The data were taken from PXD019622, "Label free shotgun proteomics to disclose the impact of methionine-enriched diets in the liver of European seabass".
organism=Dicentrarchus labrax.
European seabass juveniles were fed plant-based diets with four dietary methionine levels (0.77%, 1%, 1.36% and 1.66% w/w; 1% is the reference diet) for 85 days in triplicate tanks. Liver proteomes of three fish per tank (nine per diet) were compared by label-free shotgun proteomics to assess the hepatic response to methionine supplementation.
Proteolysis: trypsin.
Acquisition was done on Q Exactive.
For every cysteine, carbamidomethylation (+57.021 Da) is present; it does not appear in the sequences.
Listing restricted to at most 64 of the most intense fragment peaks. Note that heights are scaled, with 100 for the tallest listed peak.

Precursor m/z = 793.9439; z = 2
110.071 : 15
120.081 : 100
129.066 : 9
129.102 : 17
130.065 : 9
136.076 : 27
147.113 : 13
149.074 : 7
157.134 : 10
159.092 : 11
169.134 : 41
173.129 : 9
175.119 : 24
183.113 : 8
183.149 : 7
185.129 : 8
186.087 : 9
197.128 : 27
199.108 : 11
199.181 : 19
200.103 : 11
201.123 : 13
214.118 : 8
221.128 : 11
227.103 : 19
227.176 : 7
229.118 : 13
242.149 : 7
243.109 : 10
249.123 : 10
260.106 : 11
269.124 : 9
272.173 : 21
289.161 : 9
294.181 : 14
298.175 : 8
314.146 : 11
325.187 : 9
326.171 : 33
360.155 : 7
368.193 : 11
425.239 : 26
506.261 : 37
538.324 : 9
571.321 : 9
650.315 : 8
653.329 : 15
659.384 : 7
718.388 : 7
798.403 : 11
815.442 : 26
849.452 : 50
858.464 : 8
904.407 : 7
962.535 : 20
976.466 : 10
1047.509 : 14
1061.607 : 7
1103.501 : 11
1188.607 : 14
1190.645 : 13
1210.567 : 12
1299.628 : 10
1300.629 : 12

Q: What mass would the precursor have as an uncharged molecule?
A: (m/z − 1.00728) × 2 = 1585.873 Da.

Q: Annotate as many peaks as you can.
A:
| m/z | ion |
|---|---|
| 147.11 | y1 +K |
| 294.18 | y2 +F |
| 506.26 | y4 +PD |
| 653.33 | y5 +F |
| 849.45 | y7 +PV |
| 962.54 | y8 +L |
| 1061.61 | y9 +V |
| 1190.65 | y10 +E |
| 201.12 | b2 +VT |
| 298.18 | b3 +P |
| 129.10 | y1-H2O |
| 183.11 | b2-H2O |
| 173.13 | a2 |
| 326.17 | int. PVE |
| 360.16 | int. FPD |
| 425.24 | int. PVEV |
| 538.32 | int. PVEVL |
| 120.08 | imm F |

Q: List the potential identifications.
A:
1) VTPVEVLPVFPDFK: very strong
Likely interfering peptide: AGANVMQTFTFYASDDKLENR, charge 3, m/z 793.37; its peaks: b2 129.07, y1 175.12, b3 200.10, y2 289.16, b4 314.15, y5 659.38, y8 976.47, y9 1047.51, y10 1210.57